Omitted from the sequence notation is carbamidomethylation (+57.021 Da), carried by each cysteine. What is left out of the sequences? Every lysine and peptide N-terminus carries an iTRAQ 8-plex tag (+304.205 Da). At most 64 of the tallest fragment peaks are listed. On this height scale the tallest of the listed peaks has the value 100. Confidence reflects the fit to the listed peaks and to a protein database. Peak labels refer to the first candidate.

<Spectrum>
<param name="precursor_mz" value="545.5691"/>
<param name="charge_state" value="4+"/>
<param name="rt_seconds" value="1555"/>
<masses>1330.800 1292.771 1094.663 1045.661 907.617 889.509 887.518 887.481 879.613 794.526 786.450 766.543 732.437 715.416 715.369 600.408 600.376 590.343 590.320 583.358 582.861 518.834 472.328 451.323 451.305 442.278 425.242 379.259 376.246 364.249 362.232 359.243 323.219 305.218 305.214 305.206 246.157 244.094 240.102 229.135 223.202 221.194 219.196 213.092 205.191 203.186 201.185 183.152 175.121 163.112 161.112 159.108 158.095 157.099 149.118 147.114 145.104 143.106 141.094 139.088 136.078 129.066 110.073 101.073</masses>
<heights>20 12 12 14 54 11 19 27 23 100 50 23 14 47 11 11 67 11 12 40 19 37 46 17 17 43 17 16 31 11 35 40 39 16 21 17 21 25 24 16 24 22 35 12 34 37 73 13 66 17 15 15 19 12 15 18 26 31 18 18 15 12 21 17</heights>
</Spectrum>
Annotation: 175.12 [y1+ +R], 246.16 [y2+ +A], 359.24 [y3+ +L], 472.33 [y4+ +L], 600.38 [y5+ +Q], 715.42 [y6+ +D], 786.45 [y7+ +A], 887.48 [y8+ +T], 362.23 [b1+ +G], 794.53 [b2+ +K], 907.62 [b3+ +I], 518.83 [b4++ +E], 582.86 [b5++ +Q], 1292.77 [b6+ +Q], 158.10 [y1-NH3+], 583.36 [y5-NH3+], 766.54 [a2+], 879.61 [a3+], 244.09 [internal DQ], 305.21 [tag ion]
Proposed peptide: GKIEQQTADQLLAR - confident
Modifications: only the fixed ones | Calculated monoisotopic mass: 2178.2582 Da | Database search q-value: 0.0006 | Protein: Laminin subunit gamma 1 (LAMC1, A0ABI7WDT1) | Location: 1294-1307 | Precursor neutral mass: 2178.247 Da | Order not fixed by the main ion series: none

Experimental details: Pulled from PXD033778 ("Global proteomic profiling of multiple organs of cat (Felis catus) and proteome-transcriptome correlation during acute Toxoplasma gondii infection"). Sampled organism(s): Felis catus. Digestion was done with trypsin. The experiment used TripleTOF 5600 as its mass spectrometer.